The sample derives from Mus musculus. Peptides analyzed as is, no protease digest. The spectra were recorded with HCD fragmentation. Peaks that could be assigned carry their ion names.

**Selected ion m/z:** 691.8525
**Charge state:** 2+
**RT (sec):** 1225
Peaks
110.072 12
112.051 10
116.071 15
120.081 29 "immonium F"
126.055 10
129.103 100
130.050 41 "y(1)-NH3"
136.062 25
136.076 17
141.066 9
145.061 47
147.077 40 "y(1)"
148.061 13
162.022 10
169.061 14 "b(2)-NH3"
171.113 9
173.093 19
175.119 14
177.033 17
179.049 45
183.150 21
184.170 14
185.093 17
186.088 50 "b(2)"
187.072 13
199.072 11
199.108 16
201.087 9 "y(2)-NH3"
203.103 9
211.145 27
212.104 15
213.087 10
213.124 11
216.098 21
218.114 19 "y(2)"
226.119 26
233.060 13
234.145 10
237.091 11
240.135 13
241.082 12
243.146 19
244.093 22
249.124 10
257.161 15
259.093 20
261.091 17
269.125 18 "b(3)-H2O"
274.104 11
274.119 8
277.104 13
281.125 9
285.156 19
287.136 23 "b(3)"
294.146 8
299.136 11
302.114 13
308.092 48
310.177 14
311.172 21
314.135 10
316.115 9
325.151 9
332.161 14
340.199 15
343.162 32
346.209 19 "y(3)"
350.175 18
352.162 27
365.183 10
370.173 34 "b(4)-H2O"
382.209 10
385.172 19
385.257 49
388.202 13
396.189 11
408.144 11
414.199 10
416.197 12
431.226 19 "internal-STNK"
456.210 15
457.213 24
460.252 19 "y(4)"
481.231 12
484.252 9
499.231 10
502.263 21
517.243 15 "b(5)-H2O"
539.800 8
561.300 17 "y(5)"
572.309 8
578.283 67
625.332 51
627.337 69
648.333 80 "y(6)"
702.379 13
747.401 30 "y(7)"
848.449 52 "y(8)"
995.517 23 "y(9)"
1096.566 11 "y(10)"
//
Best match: ANTTFTVSTNKAQ
Certainty: firm
Modified residues: none; Error: +4.8 ppm; Intensity explained: 27%; Protein match: 3 beta-hydroxysteroid dehydrogenase type 7 (Hsd3b7, Q9EQC1); Neutral mass: 1381.690 Da; Residues whose order the peaks leave open: A1-N2